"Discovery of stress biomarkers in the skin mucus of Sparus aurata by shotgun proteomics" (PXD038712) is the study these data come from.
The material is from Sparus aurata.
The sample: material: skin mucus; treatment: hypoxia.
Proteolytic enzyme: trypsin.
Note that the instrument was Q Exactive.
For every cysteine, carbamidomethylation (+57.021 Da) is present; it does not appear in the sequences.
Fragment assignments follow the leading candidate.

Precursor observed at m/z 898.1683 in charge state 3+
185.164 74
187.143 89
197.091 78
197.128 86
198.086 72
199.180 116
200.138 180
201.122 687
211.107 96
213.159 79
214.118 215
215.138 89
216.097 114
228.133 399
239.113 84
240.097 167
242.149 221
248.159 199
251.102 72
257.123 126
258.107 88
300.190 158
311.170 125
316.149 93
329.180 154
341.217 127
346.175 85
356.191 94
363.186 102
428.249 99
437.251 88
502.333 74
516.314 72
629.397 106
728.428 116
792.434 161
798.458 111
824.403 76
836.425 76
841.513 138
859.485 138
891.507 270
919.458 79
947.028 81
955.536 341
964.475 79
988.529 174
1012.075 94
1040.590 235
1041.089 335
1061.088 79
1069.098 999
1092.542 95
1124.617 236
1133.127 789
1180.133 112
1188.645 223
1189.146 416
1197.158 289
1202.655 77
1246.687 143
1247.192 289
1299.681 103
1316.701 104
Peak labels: 185.164 is internal IV-CO | 187.143 is internal LT-CO | 197.128 is internal LT-H2O | 198.086 is internal QS-H2O | 200.138 is internal VQ-CO | 201.122 is b2 | 213.159 is internal IV | 215.138 is internal LT | 216.097 is internal QS | 228.133 is internal VQ | 240.097 is internal EQ-H2O | 242.149 is internal LQ | 257.123 is internal QQ | 258.107 is internal EQ | 300.190 is b3 | 311.170 is internal LQS-H2O | 316.149 is internal SVE | 329.180 is internal LQS | 341.217 is internal IVQ | 356.191 is internal VQQ | 428.249 is b4 | 502.333 is y4 | 728.428 is y6 | 798.458 is y13^2 | 841.513 is y7 | 891.507 is y15^2 | 947.028 is y16-NH3^2 | 955.536 is y16^2 | 1012.075 is y17^2 | 1040.590 is y18^2 | 1041.089 is y18^2 M+1 | 1069.098 is y19^2 | 1124.617 is y20-NH3^2 | 1133.127 is y20^2 | 1188.645 is y21-NH3^2 | 1189.146 is y21-NH3^2 M+1 | 1197.158 is y21^2 | 1246.687 is y22^2 | 1247.192 is y22^2 M+1
Proposed sequence: SIVQQGGLQSVEQLIRDLPELLTR
Probability correct: 0.99
Elemental formula: C117H202N34O38 | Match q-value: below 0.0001 | Protein: Programmed cell death 6-interacting protein (pdcd6ip, A0A671U1Q6) | Position in protein: 422-445 | Measured neutral mass: 2691.483 Da | Order not shown by the fragments: S1-I2, S10-V11, E12-D17, P19-E20, L21-R24